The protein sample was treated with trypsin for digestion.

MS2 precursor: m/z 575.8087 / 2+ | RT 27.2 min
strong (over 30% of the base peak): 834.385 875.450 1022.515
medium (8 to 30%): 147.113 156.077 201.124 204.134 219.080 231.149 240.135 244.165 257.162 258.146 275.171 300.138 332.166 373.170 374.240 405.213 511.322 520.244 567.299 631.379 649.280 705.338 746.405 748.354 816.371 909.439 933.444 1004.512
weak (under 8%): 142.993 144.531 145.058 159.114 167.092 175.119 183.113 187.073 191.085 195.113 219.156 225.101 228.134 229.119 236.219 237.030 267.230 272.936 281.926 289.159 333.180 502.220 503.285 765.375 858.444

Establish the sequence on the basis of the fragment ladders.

Since the precursor at m/z 575.8087 has charge 2+, its neutral mass is 1149.603 Da.

y ladder (C-terminus first), start = water + proton (19.018):
y1 147.113: +128.095 = K
y2 275.171: +128.058 = Q
y3 374.240: +99.069 = V
y4 503.285: +129.045 = E
y5 631.379: +128.094 = K
y6 746.405: +115.026 = D
y7 875.450: +129.045 = E
y8 1022.515: +147.065 = F
From the last y ion to the intact peptide (MH+): 128.10 = K

b series from the N-terminal end, starting value H+ (1.007):
b? 405.213: +404.206 = a stretch that the mass alone does not identify
b? 520.244: +115.031 = D
b? 1004.512: +484.268 = a stretch that the mass alone does not identify
From the last b ion to the whole peptide (MH+, less water): 128.09 = K

The matching sequence is KFEDKEVQK, which has a calculated mass of 1149.603 Da.

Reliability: 0.99
Marked peaks: 147.113 = y1 | 201.124 = internal-EV-CO | 228.134 = internal-VQ | 229.119 = internal-EV | 257.162 = y2-H2O | 258.146 = y2-NH3 | 275.171 = y2 | 373.170 = internal-EDK | 374.240 = y3 | 405.213 = b3 | 503.285 = y4 | 520.244 = b4 | 567.299 = p-NH3 2+ | 631.379 = y5 | 746.405 = y6 | 858.444 = b7-H2O | 875.450 = y7 | 1004.512 = b8 | 1022.515 = y8